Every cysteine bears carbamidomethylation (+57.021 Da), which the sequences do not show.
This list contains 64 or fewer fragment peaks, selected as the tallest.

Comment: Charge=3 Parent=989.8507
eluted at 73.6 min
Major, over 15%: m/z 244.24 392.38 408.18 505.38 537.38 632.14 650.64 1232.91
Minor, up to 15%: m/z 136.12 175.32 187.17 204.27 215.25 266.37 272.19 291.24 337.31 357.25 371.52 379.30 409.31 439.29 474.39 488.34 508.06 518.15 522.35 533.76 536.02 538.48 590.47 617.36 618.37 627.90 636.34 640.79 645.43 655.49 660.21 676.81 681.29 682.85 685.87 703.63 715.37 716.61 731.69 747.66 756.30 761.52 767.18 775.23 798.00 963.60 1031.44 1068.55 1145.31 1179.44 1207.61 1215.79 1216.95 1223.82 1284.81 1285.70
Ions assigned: 291.24 y3 +GSK | 392.38 y4 +T | 505.38 y5 +I | 618.37 y6 +I | 731.69 y7 +L | 1232.91 y12 | 215.25 b2 +LT | 272.19 b3 +G | 522.35 b5 +HL | 533.76 b10^2+ | 590.47 b11^2+ +L | 640.79 b12^2+ +T | 1215.79 y12-17 | 632.14 b12-18^2+ | 187.17 a2 | 244.24 a3 | 1216.95 y12-17 13C
Top candidate: LTGHLGPVMCLTVDQISNGQDLIITGSK
Assignment confidence: very high
Modifications: only the fixed ones | Elemental formula: C127H215N35O42S2 | Calculated mass: 2966.5205 Da | Mass error: +3.3 ppm | Order taken from the database: L1-T2, H4-L5, G6-C10, V13-I16, S17-D21, G26-K28

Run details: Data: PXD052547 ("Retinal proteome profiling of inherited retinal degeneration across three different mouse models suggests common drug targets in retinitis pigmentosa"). Source species: Mus musculus. Sample details: material: retina; genotype: RhoP23H/WT heterozygous; health: retinitis pigmentosa model (autosomal dominant). Digestion of the proteins employed trypsin. Measured on Orbitrap Fusion Lumos (HCD). Fragment m/z values are accurate only to about 0.5.